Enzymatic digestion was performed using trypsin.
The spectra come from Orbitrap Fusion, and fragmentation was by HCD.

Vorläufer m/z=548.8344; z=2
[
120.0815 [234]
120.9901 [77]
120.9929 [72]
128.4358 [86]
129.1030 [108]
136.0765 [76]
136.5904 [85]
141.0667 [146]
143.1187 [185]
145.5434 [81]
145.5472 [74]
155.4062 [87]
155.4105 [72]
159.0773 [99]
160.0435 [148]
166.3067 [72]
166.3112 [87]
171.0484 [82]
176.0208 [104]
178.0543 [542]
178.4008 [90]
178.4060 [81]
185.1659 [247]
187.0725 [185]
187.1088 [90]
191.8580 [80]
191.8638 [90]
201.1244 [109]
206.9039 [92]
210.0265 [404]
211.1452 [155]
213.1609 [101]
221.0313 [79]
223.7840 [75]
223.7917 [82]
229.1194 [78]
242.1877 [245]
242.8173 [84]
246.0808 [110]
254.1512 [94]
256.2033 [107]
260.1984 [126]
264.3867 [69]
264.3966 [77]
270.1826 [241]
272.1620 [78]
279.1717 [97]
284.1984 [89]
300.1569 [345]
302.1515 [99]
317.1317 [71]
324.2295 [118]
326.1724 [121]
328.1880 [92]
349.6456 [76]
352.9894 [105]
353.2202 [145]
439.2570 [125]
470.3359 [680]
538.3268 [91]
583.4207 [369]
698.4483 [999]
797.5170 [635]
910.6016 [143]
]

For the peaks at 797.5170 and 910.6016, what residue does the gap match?
The gap is 113.0846, which matches leucine or isoleucine (L/I), residue mass 113.0841.

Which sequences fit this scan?
- ADLVDLPLLK (99%)

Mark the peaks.
260.20  y2
470.34  y4
583.42  y5
698.45  y6
797.52  y7
910.60  y8
187.07  b2
300.16  b3
129.10  y1-H2O
242.19  y2-H2O
159.08  a2
272.16  a3
324.23  internal-LPL
326.17  internal-DLP
328.19  internal-DLV
439.26  internal-DLPL

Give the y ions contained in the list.
y2, y4, y5, y6, y7 and y8.

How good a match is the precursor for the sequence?
The calculated m/z equals 548.8343; accordingly, the error equals +0.3 ppm.